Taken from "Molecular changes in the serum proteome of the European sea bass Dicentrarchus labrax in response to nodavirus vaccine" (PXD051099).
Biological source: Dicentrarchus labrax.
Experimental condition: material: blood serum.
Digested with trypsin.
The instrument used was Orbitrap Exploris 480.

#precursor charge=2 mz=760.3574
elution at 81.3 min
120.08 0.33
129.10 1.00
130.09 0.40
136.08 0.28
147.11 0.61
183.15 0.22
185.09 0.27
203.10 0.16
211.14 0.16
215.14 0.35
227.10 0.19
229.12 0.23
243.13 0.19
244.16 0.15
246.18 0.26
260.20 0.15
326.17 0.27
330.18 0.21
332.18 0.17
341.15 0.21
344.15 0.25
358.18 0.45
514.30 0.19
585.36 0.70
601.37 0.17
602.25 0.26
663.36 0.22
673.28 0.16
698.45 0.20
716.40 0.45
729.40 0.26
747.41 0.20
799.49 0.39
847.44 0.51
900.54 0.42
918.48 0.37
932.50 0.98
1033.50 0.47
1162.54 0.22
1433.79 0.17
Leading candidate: (-17.03)-QFVEDAMDQQVVK
Match confidence: 99%
Not ruled out: none
Mods: cyclisation to pyroglutamate on the N-terminus | Elemental formula: C66H102N16O23S | Theoretical neutral mass: 1518.7024 Da | Bond coverage: 8 of 12 | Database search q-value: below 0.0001 | Protein: Vitellogenin domain-containing protein (pum2, A0A8C4GTF6) | Residues the ladder does not order: Q1-V3, Q9-V11
Assignments: {"147.11": "y1", "246.18": "y2", "601.37": "y5", "716.40": "y6", "847.44": "y7", "918.48": "y8", "1033.50": "y9", "1162.54": "y10", "358.18": "b3", "602.25": "b5", "673.28": "b6", "129.10": "y1-H2O", "130.09": "y1-NH3", "341.15": "b3-NH3", "330.18": "a3", "344.15": "internal-VED", "120.08": "immonium F"}
Probable co-eluting peptide: ETQFKLPGSEEMTTLPEVLK/3 at m/z 759.73, with y2 260.20, y5 585.36, y6 698.45, b6 747.41, y7 799.49, y8 900.54